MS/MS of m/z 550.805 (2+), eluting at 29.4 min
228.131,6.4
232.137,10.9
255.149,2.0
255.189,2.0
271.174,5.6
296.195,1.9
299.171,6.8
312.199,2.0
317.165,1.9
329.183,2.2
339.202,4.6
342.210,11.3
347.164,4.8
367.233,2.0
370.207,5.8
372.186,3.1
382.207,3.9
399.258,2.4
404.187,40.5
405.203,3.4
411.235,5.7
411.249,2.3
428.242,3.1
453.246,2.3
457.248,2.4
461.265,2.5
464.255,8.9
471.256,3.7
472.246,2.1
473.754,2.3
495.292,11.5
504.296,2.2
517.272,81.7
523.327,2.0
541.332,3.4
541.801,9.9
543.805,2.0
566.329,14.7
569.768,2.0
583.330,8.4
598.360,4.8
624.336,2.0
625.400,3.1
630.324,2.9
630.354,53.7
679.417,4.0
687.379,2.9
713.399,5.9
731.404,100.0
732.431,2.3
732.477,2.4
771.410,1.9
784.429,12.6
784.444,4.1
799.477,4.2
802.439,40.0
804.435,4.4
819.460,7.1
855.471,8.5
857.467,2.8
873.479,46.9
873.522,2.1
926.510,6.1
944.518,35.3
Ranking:
* GVAAATILGDGR | almost certain, 99%
Modified residues: none
Theoretical neutral mass: 1099.5986 Da
Bonds covered: 9 of 11
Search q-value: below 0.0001
Protein match: Chemotaxis protein CheA (cheAI, A0A0H3C5E9)
Cleavage: one end was not made by the enzyme
Assigned peaks: b3 (228.13); y2 (232.14); a4 (271.17); b4 (299.17); a5 (342.21); y3 (347.16); b5 (370.21); int. ATIL (399.26); y4 (404.19); y9-H2O++ (428.24); b6-H2O (453.25); b6 (471.26); y5 (517.27); parent-H2O++ (541.80); b7-H2O (566.33); y6 (630.35); b8-H2O (679.42); y7-H2O (713.40); y7 (731.40); y8-H2O (784.43); y8 (802.44); y9-H2O (855.47); y9 (873.48); y10 (944.52)

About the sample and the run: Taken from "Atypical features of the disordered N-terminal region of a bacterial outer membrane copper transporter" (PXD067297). Organism: Caulobacter vibrioides NA1000. Sample conditions: strain: NA1000; medium: PYE. The digestion used trypsin. Run on timsTOF Pro.